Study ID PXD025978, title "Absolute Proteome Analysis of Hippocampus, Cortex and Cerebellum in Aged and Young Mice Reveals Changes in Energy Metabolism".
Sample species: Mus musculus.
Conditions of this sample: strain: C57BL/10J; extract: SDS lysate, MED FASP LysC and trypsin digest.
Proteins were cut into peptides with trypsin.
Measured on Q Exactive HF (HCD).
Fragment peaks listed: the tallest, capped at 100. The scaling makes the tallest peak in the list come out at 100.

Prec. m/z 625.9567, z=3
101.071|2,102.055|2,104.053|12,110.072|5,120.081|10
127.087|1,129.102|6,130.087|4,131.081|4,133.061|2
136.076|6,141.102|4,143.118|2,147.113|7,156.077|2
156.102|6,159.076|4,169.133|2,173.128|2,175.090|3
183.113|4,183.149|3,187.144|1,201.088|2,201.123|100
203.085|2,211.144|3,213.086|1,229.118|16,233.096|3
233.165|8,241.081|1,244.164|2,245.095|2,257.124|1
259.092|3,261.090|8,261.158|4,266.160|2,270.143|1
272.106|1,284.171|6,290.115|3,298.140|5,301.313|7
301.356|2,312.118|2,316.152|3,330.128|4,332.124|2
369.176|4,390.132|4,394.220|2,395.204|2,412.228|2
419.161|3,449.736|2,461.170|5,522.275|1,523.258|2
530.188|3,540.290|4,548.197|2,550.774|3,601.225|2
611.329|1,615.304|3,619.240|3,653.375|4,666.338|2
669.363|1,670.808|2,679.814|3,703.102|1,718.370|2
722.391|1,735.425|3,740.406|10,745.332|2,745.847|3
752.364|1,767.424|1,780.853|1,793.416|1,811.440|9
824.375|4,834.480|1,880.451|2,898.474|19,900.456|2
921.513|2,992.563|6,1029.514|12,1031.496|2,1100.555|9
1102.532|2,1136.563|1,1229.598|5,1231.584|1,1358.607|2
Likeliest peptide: DISAMEEAMSASLQQHK
How sure: 0.99
Precursor error: -1.1 ppm
From protein: Exocyst complex component 4 (Exoc4, O35382)
Residues: 821-837
Protein's organism: Mus musculus
Order not shown by the fragments: D1-I2
Peak assignments: 101.071 immonium Q, 102.055 immonium E, 104.053 immonium M, 110.072 immonium H, 129.102 y1-H2O, 130.087 y1-NH3, 131.081 int SA-CO, 147.113 y1, 159.076 int SA, 175.090 int AM-CO, 201.088 int EA, 201.123 a2, 203.085 int AM, 229.118 b2, 233.096 int ME-CO, 241.081 int EE-H2O, 257.124 int QQ, 259.092 int EE, 261.090 int ME, 266.160 y2-H2O, 272.106 int SAM-H2O, 284.171 y2, 290.115 int SAM, 298.140 b3-H2O, 312.118 int EEA-H2O, 316.152 b3, 330.128 int EEA, 369.176 b4-H2O, 390.132 int MEE, 394.220 y3-H2O, 395.204 y3-NH3, 412.228 y3, 419.161 int SAME, 449.736 y8 2+, 461.170 int AMEE, 522.275 y4-H2O, 523.258 y4-NH3, 540.290 y4, 550.774 y10 2+, 615.304 y11 2+, 653.375 y5, 670.808 y12-H2O 2+, 679.814 y12 2+, 722.391 y6-H2O, 740.406 y6, 745.332 y13 2+, 780.853 y14 2+, 811.440 y7, 824.375 y15 2+, 880.451 y8-H2O, 898.474 y8, 1029.514 y9, 1100.555 y10, 1229.598 y11